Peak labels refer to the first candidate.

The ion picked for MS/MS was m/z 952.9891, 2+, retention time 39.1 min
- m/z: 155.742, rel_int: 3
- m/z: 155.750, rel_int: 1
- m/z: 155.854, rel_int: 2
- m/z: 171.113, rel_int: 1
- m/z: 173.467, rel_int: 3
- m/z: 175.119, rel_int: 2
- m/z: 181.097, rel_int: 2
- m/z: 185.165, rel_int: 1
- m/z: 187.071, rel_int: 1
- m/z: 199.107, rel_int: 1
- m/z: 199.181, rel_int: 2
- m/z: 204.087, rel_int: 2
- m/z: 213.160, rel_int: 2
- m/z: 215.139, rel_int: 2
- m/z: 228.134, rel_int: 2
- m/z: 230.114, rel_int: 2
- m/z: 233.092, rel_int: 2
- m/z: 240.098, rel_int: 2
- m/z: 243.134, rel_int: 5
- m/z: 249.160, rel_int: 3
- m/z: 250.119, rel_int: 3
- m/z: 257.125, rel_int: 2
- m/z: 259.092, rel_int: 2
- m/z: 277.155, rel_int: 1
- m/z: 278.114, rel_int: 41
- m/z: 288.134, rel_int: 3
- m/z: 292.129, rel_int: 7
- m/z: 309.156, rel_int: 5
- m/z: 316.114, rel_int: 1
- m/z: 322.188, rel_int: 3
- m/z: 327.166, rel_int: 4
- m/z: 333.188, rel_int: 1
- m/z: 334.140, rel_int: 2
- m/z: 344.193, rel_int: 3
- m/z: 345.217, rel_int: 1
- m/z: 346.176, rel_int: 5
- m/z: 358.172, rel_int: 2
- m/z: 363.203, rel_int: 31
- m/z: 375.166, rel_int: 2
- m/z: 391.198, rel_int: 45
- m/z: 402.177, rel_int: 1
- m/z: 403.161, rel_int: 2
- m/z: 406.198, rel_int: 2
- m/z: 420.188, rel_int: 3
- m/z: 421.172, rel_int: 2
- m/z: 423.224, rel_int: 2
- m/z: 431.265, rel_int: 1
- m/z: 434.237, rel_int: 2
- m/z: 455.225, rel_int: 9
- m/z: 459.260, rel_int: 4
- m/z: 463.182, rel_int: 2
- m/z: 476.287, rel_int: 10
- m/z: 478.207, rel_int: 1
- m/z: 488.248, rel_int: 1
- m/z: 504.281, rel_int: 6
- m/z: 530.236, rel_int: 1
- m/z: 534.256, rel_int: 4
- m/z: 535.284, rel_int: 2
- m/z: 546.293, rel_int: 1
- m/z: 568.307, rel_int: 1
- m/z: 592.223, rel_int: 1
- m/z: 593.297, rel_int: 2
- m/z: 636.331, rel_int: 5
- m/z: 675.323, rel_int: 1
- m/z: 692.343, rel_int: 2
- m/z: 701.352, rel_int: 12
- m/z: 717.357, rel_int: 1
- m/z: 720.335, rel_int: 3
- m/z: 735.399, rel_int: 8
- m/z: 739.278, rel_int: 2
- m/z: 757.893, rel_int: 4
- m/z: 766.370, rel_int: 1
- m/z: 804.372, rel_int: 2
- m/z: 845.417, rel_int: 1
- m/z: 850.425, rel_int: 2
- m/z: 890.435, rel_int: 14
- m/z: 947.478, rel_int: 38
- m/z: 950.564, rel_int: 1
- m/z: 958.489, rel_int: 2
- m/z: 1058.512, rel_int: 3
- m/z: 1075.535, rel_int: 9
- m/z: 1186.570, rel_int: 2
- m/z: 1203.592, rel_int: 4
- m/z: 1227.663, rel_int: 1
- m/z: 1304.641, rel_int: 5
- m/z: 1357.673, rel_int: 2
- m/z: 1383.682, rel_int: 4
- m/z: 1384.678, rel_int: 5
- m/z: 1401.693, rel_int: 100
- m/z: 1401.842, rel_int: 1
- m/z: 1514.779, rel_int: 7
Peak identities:
* 175.12 = y1+ +R
* 333.19 = y3+ +AS
* 434.24 = y4+ +T
* 535.28 = y5+ +T
* 636.33 = y6+ +T
* 735.40 = y7+ +V
* 850.43 = y8+ +D
* 947.48 = y9+ +P
* 1075.54 = y10+ +Q
* 1203.59 = y11+ +Q
* 1304.64 = y12+ +T
* 1401.69 = y13+ +P
* 701.35 = y13++
* 1514.78 = y14+ +I
* 757.89 = y14++
* 278.11 = b3+ +GGY
* 391.20 = b4+ +I
* 504.28 = b5+ +I
* 1058.51 = y10-NH3+
* 1186.57 = y11-NH3+
* 593.30 = y11-H2O++
* 1383.68 = y13-H2O+
* 1384.68 = y13-NH3+
* 692.34 = y13-H2O++
* 250.12 = a3+
* 363.20 = a4+
* 476.29 = a5+
* 171.11 = internal PT-CO
* 181.10 = internal PT-H2O
* 199.11 = internal PT
* 230.11 = internal TQ
* 249.16 = internal YI-CO
* 257.13 = internal QQ
* 277.16 = internal YI
* 309.16 = internal PTQ-H2O
* 327.17 = internal PTQ
* 358.17 = internal TQQ
* 455.23 = internal PTQQ
Best hit: GGYIIPTQQPDVTTTASR
Confidence: 0.99
Close rivals: none close
Modifications: none | Calculated mass: 1903.9640 Da | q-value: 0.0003 | Measured neutral mass: 1903.964 Da | Order taken from the database: G1-Y3, A16-S17

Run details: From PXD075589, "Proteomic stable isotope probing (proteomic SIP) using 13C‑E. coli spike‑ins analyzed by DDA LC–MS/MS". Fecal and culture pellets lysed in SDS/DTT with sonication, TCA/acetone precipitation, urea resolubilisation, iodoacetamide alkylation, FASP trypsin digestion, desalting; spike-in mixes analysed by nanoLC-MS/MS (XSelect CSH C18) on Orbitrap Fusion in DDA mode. Conditions of this sample: organism: mouse gut microbiome with Escherichia coli spike-in; material: feces peptides spiked with E. coli peptides; treatment: 13C-labeled E. coli peptide spike-in; dose: 2 atom% 13C. Digestion protease: trypsin. The fragmentation method was HCD, and the measurements were made on Orbitrap Fusion.